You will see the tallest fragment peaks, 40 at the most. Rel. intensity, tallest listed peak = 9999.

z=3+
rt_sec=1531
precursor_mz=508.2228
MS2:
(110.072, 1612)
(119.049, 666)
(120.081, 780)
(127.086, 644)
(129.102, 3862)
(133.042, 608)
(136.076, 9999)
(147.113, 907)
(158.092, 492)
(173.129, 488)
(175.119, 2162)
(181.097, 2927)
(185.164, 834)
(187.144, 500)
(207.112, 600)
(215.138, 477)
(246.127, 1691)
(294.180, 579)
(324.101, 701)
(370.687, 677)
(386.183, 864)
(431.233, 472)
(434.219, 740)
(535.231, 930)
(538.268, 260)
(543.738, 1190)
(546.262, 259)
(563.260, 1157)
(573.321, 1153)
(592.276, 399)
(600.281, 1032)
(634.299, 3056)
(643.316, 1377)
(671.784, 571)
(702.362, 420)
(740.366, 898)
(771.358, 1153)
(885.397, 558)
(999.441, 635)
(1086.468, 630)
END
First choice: YC[Carbamidomethyl]LSNNHAEC[Carbamidomethyl]VR (confidence 0.99)
Chemical formula: C61H95N21O21S2; Calculated mass: 1521.6453 Da; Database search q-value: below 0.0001; From protein: Ion transport domain-containing protein (DPMN_183522, A0A9D4DJ49); Organism: Dreissena polymorpha; Residues the ladder does not order: Y1-C2, C10-V11
What each peak is: 110.072: immonium H, 133.042: immonium C(cam), 136.076: immonium Y, 158.092: y1-17, 175.119: y1, 324.101: b2, 386.183: y6^2, 434.219: y3, 535.231: y9-17^2, 543.738: y9^2, 563.260: y4, 600.281: y10^2, 634.299: y5, 671.784: y11-17^2, 771.358: y6, 885.397: y7, 999.441: y8, 1086.468: y9

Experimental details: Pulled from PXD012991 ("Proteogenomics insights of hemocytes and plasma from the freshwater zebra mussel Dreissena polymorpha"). The analysed material came from Dreissena polymorpha. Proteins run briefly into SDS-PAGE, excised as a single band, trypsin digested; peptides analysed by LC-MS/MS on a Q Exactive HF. Peptides were generated by digestion with trypsin.